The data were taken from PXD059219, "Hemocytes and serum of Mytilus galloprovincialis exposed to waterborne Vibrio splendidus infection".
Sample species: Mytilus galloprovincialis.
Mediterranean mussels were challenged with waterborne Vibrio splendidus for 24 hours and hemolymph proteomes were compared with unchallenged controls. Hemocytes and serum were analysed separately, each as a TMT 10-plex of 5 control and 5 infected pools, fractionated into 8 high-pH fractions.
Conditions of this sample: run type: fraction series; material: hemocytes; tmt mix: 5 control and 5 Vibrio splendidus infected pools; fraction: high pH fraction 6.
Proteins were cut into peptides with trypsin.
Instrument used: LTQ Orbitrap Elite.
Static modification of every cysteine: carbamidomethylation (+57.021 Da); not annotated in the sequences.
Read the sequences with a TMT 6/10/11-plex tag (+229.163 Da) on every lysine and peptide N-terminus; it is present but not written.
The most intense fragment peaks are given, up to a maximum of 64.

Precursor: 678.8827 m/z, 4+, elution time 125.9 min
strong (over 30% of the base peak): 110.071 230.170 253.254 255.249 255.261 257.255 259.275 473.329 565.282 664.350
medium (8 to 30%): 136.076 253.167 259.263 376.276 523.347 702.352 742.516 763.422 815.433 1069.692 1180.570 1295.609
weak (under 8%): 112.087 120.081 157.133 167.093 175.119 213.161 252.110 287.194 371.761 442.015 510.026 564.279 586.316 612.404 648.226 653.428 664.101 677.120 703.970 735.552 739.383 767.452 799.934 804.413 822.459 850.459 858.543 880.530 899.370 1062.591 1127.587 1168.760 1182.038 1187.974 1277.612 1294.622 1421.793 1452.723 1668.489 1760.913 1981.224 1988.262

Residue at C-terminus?
K, lysine.

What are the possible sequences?
1. GYDVVSGGTDNHLVLVDLRPK, very strong, 99%

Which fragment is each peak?
110.071,H immonium
112.087,R-NH3 immonium
136.076,Y immonium
230.170,intact tag
287.194,b1+
371.761,y4++
376.276,y1+
473.329,y2+
565.282,b3+
612.404,y3-NH3+
664.350,b4+
742.516,y4+
763.422,b5+
822.459,a6+
850.459,b6+
1069.692,y7+
1168.760,y8+
1180.570,b10+
1294.622,b11+

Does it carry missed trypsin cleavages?
Missed sites: 0.